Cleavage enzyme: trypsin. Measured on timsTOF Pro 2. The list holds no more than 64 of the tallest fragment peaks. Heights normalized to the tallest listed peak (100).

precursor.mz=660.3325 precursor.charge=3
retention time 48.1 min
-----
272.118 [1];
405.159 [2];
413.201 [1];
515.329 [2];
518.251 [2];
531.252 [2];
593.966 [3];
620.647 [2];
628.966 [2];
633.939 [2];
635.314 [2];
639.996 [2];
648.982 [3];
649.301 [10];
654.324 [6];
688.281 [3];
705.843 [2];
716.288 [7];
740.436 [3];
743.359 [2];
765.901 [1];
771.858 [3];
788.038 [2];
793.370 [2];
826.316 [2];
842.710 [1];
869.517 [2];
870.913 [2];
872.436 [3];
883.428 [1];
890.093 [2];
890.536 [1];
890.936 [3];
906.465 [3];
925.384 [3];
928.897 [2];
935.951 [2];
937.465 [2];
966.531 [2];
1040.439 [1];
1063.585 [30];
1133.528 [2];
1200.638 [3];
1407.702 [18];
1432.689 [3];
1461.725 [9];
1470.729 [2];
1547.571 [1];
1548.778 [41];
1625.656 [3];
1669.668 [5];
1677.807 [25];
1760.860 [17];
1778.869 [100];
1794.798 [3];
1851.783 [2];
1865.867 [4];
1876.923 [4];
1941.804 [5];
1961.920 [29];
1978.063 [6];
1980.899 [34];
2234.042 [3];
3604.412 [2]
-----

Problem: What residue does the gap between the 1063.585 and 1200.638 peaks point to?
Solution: The spacing comes out at 137.053. That corresponds to histidine (H), residue mass 137.059.

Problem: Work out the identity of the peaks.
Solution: 405.159 = internal TESS; 413.201 = b4-18; 515.329 = y5; 518.251 = b5; 654.324 = precursor-18^3+; 740.436 = y7; 966.531 = y9; 1063.585 = y10; 1200.638 = y11; 1461.725 = y14; 1548.778 = y15; 1677.807 = y16; 1760.860 = y17-18; 1778.869 = y17

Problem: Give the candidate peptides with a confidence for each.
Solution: TVTESSSSHPPEPQGLGLR 0.99

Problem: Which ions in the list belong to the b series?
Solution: b5.

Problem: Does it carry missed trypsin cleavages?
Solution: No, none.